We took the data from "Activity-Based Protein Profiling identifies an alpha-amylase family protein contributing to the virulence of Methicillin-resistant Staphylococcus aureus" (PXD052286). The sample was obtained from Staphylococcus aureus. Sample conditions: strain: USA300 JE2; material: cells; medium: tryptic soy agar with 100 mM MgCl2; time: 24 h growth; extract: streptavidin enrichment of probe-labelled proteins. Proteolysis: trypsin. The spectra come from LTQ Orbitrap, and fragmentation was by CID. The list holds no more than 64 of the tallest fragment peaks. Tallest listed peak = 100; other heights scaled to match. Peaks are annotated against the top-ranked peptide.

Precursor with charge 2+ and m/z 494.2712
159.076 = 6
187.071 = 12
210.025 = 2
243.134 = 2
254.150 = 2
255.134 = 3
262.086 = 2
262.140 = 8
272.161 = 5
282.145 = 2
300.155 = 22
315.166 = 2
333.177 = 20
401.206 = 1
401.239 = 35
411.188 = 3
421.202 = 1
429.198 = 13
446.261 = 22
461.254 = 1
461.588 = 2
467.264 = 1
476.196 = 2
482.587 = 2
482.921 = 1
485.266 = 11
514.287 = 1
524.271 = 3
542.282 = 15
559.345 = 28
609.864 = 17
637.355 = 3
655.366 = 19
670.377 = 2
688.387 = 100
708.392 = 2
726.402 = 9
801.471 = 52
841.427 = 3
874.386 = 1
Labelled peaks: {"688.387": "y6", "801.471": "y7", "401.239": "y7²⁺", "559.345": "y5", "300.155": "b3", "446.261": "y4", "333.177": "y3", "655.366": "b6", "542.282": "b5", "429.198": "b4", "187.071": "b2", "485.266": "precursor-H2O²⁺", "726.402": "b7", "262.140": "y2", "159.076": "a2", "272.161": "a3", "411.188": "b4-H2O", "637.355": "b6-H2O", "524.271": "b5-H2O", "841.427": "b8", "243.134": "int IE", "315.166": "y3-H2O", "282.145": "b3-H2O", "670.377": "y6-H2O", "708.392": "b7-H2O", "514.287": "a5", "401.206": "a4"}
Top hit: DAIELIADK
Posterior probability: 99%
Modifications: none
Explained intensity: 91%
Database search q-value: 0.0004
Measured neutral mass: 986.528 Da